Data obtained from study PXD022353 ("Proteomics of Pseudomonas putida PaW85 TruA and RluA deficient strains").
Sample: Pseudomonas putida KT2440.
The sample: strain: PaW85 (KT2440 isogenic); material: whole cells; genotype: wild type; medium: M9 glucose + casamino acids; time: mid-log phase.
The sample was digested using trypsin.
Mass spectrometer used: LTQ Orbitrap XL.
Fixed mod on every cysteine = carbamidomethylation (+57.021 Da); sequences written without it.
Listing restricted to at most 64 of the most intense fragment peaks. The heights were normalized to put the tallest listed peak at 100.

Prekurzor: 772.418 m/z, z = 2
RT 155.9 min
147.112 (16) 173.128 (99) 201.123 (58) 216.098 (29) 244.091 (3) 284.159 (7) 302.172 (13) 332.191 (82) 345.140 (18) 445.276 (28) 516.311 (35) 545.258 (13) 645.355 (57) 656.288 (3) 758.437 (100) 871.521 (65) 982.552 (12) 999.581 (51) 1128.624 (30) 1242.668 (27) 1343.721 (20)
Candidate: SLTNEQIIEAIGQK
Est. probability: 99%
From protein: Large ribosomal subunit protein bL12 (rplL, P0A157); Position in protein: 2-15; Order not shown by the fragments: S1-L2, G12-Q13
Identified fragments: y7 758.437; a2 173.128; y3 332.191; y8 871.521; b2 201.123; y6 645.355; y9 999.581; y5 516.311; y10 1128.624; internal-TN 216.098; y4 445.276; y11 1242.668; y12 1343.721; internal-TNE 345.140; y1 147.112; b5 545.258; b3 302.172; y9-NH3 982.552; b3-H2O 284.159; internal-NE 244.091; b6-NH3 656.288